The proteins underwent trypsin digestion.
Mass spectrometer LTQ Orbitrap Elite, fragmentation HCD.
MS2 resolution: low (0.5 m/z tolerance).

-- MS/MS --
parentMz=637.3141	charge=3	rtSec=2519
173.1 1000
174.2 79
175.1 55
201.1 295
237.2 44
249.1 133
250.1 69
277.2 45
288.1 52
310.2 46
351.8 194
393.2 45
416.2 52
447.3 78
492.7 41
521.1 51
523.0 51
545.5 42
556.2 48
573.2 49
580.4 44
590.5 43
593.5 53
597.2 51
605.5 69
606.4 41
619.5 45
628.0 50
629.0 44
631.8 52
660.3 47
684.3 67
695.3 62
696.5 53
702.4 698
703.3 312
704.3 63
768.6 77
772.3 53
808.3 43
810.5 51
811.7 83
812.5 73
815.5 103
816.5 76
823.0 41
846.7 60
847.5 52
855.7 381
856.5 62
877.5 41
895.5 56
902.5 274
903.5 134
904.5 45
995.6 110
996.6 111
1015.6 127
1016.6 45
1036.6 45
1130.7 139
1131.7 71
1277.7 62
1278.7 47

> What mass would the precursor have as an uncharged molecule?
The value is 1908.920 Da, the product of (m/z − 1.00728) and 3.

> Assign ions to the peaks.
{"310.2": "y2 +YK", "447.3": "y3 +H", "605.5": "y5 +GT", "702.4": "y6 +P", "351.8": "y6 2+", "815.5": "y7 +L", "902.5": "y8 +S", "1015.6": "y9 +I", "1130.7": "y10 +D", "1277.7": "y11 +F", "768.6": "y14 2+ +GSN", "811.7": "y15 2+ +S", "855.7": "y16 2+ +S", "201.1": "b2 +SL", "895.5": "b9", "173.1": "a2", "703.3": "y6 M+1", "903.5": "y8 M+1", "1016.6": "y9 M+1", "1131.7": "y10 M+1", "1278.7": "y11 M+1"}

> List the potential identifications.
  SLSSGSNFDISLPGTHYK - 99%

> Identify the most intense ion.
m/z 173.1 is identified as a2, representing the first 2 residues (SL), charge 1+, minus CO.